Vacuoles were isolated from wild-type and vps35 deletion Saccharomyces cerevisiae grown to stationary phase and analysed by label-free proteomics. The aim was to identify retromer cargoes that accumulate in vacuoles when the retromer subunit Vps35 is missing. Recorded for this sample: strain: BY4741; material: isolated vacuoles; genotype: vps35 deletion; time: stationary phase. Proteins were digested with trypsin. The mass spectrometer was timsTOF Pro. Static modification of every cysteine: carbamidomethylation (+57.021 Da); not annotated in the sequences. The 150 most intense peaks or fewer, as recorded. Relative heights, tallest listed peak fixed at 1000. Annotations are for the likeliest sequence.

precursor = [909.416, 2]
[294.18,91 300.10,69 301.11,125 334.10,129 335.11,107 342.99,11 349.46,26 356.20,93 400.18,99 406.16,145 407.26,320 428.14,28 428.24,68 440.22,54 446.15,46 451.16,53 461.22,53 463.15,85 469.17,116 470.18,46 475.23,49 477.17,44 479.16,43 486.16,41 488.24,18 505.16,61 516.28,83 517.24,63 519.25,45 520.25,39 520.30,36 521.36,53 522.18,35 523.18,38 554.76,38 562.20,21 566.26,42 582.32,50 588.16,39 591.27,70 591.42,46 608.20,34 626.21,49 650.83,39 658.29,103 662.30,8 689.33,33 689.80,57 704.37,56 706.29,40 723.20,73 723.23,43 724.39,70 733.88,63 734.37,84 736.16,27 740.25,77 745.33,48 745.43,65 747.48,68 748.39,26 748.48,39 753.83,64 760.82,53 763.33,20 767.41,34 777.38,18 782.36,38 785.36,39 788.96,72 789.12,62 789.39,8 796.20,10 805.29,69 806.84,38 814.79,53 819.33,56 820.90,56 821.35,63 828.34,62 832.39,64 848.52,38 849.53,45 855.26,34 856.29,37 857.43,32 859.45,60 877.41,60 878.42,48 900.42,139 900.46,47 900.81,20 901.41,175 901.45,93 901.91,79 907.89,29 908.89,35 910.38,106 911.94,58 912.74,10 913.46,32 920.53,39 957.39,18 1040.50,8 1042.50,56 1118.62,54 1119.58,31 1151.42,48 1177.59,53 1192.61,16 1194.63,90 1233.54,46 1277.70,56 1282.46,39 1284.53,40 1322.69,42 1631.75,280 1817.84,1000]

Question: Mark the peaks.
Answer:
y_2+ 294.18
y_3+ 407.26
y_6+ 747.48
y_7+ 848.52
y_10+ 1192.61
y_13+ 1631.75
b_3+ 334.10
b_5+ 626.21
b_6+ 740.25
b_7+ 855.26
b_4-H2O+ 479.16
b_5-H2O+ 608.20
b_6-NH3+ 723.23
precursor-CH4SO++ 877.41
y_6+ M+1 748.48

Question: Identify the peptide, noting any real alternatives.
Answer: ADM(ox)YENDDTNLILFK
Match confidence: 99%

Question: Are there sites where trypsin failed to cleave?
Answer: The peptide contains none.

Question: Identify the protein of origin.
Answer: Nucleotide exchange factor SIL1 (SIL1, Q08199), residues 296 to 310.